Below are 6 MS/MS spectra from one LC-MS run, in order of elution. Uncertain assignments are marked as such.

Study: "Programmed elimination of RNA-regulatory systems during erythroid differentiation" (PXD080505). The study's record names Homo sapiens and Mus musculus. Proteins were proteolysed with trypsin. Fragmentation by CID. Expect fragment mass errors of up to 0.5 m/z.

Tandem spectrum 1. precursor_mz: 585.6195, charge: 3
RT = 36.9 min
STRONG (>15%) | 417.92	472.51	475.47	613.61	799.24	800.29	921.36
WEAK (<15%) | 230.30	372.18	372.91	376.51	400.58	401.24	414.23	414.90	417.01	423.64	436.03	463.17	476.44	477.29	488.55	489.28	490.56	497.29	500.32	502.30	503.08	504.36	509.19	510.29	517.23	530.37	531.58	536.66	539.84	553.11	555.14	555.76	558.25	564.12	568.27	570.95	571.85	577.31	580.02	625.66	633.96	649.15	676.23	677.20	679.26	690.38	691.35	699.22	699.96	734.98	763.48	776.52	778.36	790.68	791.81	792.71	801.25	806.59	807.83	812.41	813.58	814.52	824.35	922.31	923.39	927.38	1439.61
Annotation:
- y1 +K(tmt), 376.51
- y2 +L, 489.28
- y4 +YC(cam), 812.41
- y5^2+ +D(na), 475.47
- y6^2+ +E, 539.84
- y7^2+ +F, 613.61
- b2 +(tmt)-GN, 401.24
- b3 +E, 530.37
- b5 +FE, 806.59
- b8^2+ +D(na)YC(cam), 633.96
- b9^2+ +L, 690.38
- b6^2+ or y2-NH3, 472.51
- p-H2O^3+, 580.02
- y4 13C, 813.58
Leading candidate: (tmt)-GNEFEDYC(cam)LK(tmt) with a sodium ion in place of a proton (+21.982 Da) (unlocalised)
Conf.: 90%

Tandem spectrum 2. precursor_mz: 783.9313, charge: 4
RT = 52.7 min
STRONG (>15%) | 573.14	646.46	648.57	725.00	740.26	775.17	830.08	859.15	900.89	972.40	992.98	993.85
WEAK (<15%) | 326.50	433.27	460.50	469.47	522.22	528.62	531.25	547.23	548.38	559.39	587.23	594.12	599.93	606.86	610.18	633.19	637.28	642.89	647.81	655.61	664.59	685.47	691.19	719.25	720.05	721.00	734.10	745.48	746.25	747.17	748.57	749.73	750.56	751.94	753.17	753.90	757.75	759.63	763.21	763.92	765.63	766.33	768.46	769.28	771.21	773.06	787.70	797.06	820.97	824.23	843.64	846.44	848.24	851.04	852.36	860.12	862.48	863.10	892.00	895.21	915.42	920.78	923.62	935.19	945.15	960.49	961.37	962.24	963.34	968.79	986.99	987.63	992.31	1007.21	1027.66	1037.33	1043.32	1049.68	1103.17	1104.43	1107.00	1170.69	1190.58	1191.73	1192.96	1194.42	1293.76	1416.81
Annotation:
- y2 +GK(tmt), 433.27
- y3 +N, 547.23
- y5 +VV, 745.48
- y12^3+, 573.14
- y13^2+ +E, 923.62
- y14^2+ +P, 972.40
- y14^3+, 648.57
- y19^3+, 830.08
- b2 +(tmt)-TE, 460.50
- b3 +V, 559.39
- b5 +SE, 775.17
- b6 +A, 846.44
- b7 +N, 960.49
- b9 +TE, 1190.58
- b11 +PE, 1416.81
- b20^2+, 1293.76
- y14-H2O^2+, 963.34
- y4 or b4, 646.46
- y12^2+ or y20^3+, 859.15
- y3 13C, 548.38
- b7 13C, 961.37
Leading candidate: (tmt)-TEVSEANTEPEPVK(tmt)PEGLVVNGK(tmt) plus a sodium ion in place of a proton (+21.982 Da), site not determined
Conf.: 90%

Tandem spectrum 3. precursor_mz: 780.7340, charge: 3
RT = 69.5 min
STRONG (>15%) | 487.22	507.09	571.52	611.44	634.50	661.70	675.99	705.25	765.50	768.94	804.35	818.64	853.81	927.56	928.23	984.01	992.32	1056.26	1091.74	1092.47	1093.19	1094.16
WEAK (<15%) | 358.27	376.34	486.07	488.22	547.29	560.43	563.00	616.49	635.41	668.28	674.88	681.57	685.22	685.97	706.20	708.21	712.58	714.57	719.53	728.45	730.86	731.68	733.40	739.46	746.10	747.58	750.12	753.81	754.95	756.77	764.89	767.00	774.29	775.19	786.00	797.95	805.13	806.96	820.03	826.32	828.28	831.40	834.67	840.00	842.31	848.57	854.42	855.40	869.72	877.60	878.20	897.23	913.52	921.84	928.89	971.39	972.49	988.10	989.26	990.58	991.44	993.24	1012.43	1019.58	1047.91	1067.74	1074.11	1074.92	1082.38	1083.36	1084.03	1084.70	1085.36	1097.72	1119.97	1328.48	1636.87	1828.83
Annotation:
- y1 +K(tmt), 376.34
- y3 +GN, 547.29
- y4 +S, 634.50
- y5 +A, 705.25
- y6 +V, 804.35
- y7 +W, 990.58
- y8^2+ +E, 560.43
- y10^2+ +VE(na), 685.22
- y11^2+ +E, 750.12
- y13^2+ +QQ, 878.20
- y14^2+ +V, 927.56
- y15^2+ +E, 992.32
- b2 +(tmt)-QE, 487.22
- b4 +VQ, 714.57
- b5 +Q, 842.31
- b6 +E, 971.39
- b8^2+ +VE(na), 611.44
- b9^2+ +E, 675.99
- b10^2+ +W, 768.94
- b11^2+ +V, 818.64
- b12^2+ +A, 853.81
- b1 or y1-H2O, 358.27
- b2 13C, 488.22
- y4 13C, 635.41
- y5 13C, 706.20
Leading candidate: (tmt)-QEVQQEVEEWVASGNK(tmt) plus a sodium ion in place of a proton (+21.982 Da), site not determined
Conf.: 90%

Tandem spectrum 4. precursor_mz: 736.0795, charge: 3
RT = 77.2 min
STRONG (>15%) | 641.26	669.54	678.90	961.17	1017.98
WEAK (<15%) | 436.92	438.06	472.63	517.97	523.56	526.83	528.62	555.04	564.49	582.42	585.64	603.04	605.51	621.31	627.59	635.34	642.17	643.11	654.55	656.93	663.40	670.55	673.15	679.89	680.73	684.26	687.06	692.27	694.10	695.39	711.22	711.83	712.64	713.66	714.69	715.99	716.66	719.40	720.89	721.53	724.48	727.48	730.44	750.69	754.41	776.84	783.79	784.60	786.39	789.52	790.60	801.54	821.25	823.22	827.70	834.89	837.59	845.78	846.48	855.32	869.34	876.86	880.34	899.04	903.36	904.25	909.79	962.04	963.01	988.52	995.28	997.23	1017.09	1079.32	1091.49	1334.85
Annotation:
- b4^2+, 436.92
- b8^2+, 621.31
- b9^2+ +A, 656.93
- b11^2+ +AG, 720.89
- b12^2+ +H, 789.52
- b15^2+ +LDD, 961.17
- b15^3+, 641.26
- b16^2+ +L, 1017.98
- b16^3+, 678.90
- b2-NH3, 669.54
- b7^2+ or b13^3+, 564.49
- b2-NH3 13C, 670.55
Leading candidate: (tmt)-K(tmt)VADALANAAGHLDDLPG
Conf.: 99%
PTMs: a TMT 6/10/11-plex tag on the N-terminus and a TMT 6/10/11-plex tag on K1 | Bonds covered: 7 of 17 | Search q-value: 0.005 | Stretches of unproven order: K1-D4, A5-N8, A10-G11, L13-D15, P17-G18

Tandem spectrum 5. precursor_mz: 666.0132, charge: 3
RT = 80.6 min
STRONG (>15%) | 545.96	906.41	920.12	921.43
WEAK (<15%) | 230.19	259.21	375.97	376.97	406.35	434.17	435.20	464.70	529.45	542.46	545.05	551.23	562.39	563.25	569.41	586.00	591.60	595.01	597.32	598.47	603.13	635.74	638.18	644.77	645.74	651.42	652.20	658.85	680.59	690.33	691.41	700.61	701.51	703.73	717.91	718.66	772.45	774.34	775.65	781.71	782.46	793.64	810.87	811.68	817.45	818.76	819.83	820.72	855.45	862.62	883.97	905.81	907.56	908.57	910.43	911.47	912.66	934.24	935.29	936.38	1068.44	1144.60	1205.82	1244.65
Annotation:
- y2 +WK(tmt), 562.39
- y6^2+, 545.96
- y7^2+ +D, 603.13
- y9^2+ +PP, 700.61
- y10^2+ +Y, 781.71
- b2 +(tmt)-GF, 434.17
- b3 +Y, 597.32
- b6 +PPD, 906.41
- b10^2+, 717.91
- b11^2+ +W, 810.87
- a2, 406.35
- a3, 569.41
- y2 13C, 563.25
- b3 13C, 598.47
- b6 13C, 907.56
Leading candidate: (tmt)-GFYPPDIYTEWK(tmt) and a sodium ion in place of a proton (+21.982 Da), position not fixed by the fragments
Conf.: 90%

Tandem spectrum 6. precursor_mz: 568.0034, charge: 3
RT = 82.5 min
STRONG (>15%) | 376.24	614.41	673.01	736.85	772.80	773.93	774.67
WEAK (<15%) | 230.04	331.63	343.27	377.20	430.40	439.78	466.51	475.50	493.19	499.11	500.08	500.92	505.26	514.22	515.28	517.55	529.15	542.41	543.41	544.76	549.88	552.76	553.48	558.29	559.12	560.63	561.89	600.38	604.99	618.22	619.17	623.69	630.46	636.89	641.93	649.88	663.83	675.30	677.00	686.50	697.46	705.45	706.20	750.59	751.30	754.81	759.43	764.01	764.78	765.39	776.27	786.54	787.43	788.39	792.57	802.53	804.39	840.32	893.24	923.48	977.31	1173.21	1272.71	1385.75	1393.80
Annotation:
- y1 +K(tmt), 376.24
- y2 +V, 475.50
- y8^2+, 636.89
- y9^2+ +V, 686.50
- b2 +(tmt)-TV, 430.40
- b8^2+, 614.41
- b9^2+ +V, 663.83
- y5-H2O, 792.57
- y1 13C, 377.20
Leading candidate: (tmt)-TVIYWLAEVK(tmt) with a sodium ion in place of a proton (+21.982 Da); the site is not settled
Conf.: 40%
Runners-up: (tmt)-SLAVHSGTTGSVK(tmt) 30%
Another sequence also explains some of the peaks.